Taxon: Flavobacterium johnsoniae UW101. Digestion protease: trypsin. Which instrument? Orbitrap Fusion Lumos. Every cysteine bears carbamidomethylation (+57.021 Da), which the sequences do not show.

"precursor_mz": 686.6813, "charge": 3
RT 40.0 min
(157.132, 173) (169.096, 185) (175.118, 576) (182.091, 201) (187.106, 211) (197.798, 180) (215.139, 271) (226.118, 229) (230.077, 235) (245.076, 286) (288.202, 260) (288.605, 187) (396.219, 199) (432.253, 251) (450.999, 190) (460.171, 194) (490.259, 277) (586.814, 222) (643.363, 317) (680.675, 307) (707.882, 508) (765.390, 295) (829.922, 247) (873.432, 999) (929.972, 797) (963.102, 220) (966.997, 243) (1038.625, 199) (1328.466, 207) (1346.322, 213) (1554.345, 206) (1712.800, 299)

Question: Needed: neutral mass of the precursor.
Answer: 2057.022 Da, i.e. (m/z − 1.00728) × 3.

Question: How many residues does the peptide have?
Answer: Its length is 18 residues.

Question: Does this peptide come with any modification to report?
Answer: No, there is none to report.

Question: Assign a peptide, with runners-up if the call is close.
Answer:
* QAISEDELIENIRDAVSR | 99%

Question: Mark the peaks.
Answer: 873.432: y15 2+; 929.972: y16 2+; 175.118: y1; 707.882: y12 2+; 643.363: y11 2+; 680.675: precursor-H2O 3+; 765.390: y13 2+; 245.076: int(ED); 432.253: y4; 829.922: y14 2+; 586.814: y10 2+; 187.106: int(VS); 182.091: b2-H2O; 169.096: int(VS-H2O)

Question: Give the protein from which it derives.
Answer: Peptidase S8/S53 domain-containing protein (Fjoh_3058, A5FFE9), residues 336 to 353.

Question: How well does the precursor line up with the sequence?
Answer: From the calculated m/z, 686.6869, an error of -8.2 ppm follows.

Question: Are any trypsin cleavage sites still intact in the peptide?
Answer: 1, located after R13.